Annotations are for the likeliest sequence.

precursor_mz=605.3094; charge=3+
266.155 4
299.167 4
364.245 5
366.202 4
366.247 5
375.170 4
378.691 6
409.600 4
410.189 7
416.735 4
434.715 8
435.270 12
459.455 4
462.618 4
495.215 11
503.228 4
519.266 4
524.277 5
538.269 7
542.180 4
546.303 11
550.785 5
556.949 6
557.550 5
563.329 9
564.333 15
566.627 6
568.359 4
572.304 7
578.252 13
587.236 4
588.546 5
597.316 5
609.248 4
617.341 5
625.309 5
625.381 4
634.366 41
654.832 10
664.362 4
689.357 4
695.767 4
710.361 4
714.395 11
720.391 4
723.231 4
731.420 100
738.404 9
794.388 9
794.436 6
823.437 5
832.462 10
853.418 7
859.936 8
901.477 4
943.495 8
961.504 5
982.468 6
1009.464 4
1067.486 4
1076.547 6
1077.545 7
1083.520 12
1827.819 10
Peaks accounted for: y_3 at 435.27, y_4 at 563.33, y_5 at 634.37, y_6 at 731.42, y_7 at 832.46, y_7 2+ at 416.74, y_8 at 961.50, y_9 at 1076.55, y_12 2+ at 720.39, b_3 at 375.17, b_5 at 625.31, b_6 at 738.40, b_7 at 853.42, b_8 at 982.47, b_9 at 1083.52, y_4-NH3 at 546.30, y_5-NH3 at 617.34, y_6-NH3 at 714.40, y_8-H2O at 943.50, y_11-H2O 2+ at 654.83, a_5 at 597.32, y_9 13C at 1077.55
Peptide call: NM(ox)LLHLDETPAQFIR
Confidence: high
Mods: oxidation on M2 | Theoretical neutral mass: 1812.9193 Da | Bonds covered: 9 of 14 | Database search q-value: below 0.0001

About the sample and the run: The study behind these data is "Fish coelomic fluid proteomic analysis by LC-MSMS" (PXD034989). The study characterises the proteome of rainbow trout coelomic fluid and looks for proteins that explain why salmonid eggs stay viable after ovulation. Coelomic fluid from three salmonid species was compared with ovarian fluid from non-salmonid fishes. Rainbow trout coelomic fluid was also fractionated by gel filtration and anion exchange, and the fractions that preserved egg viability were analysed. Proteins were subjected to digestion with trypsin. Acquisition instrument: timsTOF Pro.